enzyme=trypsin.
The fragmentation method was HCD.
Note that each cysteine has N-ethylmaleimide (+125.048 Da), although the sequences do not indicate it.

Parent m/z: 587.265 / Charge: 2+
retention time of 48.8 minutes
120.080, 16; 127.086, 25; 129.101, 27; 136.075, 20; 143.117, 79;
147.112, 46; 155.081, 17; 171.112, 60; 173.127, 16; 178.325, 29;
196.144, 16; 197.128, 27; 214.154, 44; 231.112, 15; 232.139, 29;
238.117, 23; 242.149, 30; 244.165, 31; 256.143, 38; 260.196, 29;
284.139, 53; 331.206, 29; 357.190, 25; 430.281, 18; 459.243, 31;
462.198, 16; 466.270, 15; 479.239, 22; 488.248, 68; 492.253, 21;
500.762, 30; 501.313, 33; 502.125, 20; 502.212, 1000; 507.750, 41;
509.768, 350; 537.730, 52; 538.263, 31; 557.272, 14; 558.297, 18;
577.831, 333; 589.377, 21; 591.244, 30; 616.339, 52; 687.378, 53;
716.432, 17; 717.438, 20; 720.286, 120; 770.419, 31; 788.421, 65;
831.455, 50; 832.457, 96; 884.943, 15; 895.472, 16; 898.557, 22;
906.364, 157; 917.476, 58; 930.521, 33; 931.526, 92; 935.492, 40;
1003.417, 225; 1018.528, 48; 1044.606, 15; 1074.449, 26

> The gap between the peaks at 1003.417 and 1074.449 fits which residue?
Subtraction gives 71.032, which matches the residue mass of alanine (A) (71.037).

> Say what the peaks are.
y1 +K at 147.112, y3 +SC at 462.198, y4 +E at 591.244, y5 +E at 720.286, y6 +W at 906.364, y7 +P at 1003.417, y7++ at 502.212, y8 +A at 1074.449, y8++ at 537.730, b2 +VA at 171.112, y1-H2O at 129.101, a2 at 143.117, int PW-CO at 256.143, int PW at 284.139

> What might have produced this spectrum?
{"VAPWEESCK": "firm, 99%"}

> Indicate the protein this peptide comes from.
Thioredoxin (Rt10032_c20g6280, A0A511KPG9, Rhodotorula toruloides), residues 27 to 35; the same sequence is also encoded elsewhere (other genes: 3).